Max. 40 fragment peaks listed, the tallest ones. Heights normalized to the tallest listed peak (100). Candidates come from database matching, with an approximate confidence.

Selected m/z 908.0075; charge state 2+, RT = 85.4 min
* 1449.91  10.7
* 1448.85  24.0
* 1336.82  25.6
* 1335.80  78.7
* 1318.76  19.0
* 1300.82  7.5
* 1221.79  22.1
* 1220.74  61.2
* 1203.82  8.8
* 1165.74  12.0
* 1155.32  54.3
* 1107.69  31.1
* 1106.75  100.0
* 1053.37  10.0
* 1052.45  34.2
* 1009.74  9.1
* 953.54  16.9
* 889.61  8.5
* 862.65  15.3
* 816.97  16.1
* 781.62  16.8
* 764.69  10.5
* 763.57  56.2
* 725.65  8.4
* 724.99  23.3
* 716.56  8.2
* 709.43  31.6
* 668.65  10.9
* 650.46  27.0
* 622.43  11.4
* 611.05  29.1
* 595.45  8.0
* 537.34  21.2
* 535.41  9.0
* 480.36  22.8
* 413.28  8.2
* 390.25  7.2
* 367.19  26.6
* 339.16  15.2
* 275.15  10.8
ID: (pyro)-QAALLDNPFVLLFDKK
Estimated confidence: confident
Close rivals: none found
Molecular formula: C87H135N19O23
Precursor mass error: +1.4 ppm
Cleavages seen: 13 of 15
Observed mass: 1814.000 Da
Assignments:
275.15	y2 +KK
390.25	y3 +D
537.34	y4 +F
650.46	y5 +L
763.57	y6 +L
862.65	y7 +V
1009.74	y8 +F
1106.75	y9 +P
1220.74	y10 +N
611.05	y10(2+)
1335.80	y11 +D
668.65	y11(2+)
1448.85	y12 +L
724.99	y12(2+)
781.62	y13(2+) +L
816.97	y14(2+) +A
367.19	b4
480.36	b5 +L
595.45	b6 +D
709.43	b7 +N
953.54	b9 +PF
1052.45	b10 +V
1165.74	b11 +L
1203.82	y10-17
1318.76	y11-17
764.69	y6+i
1053.37	b10+i
1107.69	y9+i
1221.79	y10+i
1336.82	y11+i
1449.91	y12+i

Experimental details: The sample: organism: groundwater microbial community; material: filtered groundwater biomass; setting: high-CO2 cold-water geyser groundwater; extract: SDS protein extract, in-gel tryptic digest. Digestion of the proteins employed trypsin. Instrument and fragmentation method: LTQ Orbitrap Elite, CID. The fragment scans are low resolution (about ±0.5 m/z).